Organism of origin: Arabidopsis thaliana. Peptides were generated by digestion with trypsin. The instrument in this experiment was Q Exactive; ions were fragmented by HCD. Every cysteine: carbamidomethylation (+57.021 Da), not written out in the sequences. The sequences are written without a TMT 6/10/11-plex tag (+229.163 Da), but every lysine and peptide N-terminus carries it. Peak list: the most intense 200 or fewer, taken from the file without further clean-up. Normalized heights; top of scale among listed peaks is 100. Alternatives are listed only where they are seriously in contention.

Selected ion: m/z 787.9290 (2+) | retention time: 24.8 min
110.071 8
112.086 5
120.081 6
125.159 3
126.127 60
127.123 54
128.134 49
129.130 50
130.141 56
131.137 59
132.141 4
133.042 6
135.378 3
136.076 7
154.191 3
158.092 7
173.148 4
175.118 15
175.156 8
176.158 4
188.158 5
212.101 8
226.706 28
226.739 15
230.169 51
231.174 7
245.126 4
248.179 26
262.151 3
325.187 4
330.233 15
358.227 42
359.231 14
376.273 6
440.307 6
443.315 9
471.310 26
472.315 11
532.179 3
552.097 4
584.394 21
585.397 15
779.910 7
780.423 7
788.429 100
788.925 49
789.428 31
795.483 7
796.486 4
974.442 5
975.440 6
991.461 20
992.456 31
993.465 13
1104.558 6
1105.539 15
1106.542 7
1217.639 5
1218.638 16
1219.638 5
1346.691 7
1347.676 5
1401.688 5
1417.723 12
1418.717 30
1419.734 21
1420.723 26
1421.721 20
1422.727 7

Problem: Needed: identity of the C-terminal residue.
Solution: R, that is, arginine.

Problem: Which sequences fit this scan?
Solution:
#1 QILPNLCASSSR (0.99)

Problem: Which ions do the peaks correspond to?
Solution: 112.086 [R-NH3 immonium]; 126.127 [tag reporter]; 127.123 [tag reporter]; 128.134 [tag reporter]; 129.130 [tag reporter]; 130.141 [tag reporter]; 131.137 [tag reporter]; 132.141 [tag reporter isotope]; 133.042 [C(cam) immonium]; 158.092 [y1-NH3]; 175.118 [y1]; 230.169 [intact tag]; 231.174 [intact tag isotope]; 245.126 [y2-NH3]; 262.151 [y2]; 325.187 [int LPN]; 330.233 [a1]; 358.227 [b1]; 359.231 [b1 isotope]; 443.315 [a2]; 471.310 [b2]; 472.315 [b2 isotope]; 584.394 [b3]; 585.397 [b3 isotope]; 795.483 [b5]; 796.486 [b5 isotope]; 974.442 [y9-NH3]; 991.461 [y9]; 1104.558 [y10]; 1217.639 [y11]

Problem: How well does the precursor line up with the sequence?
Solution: The mass error is -0.9 ppm, as the calculated m/z is 787.9297.

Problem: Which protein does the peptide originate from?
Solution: GDSL esterase/lipase At1g28660 (At1g28660, Q9FPE4), residues 150 to 161; it is shared, with other genes numbering 2.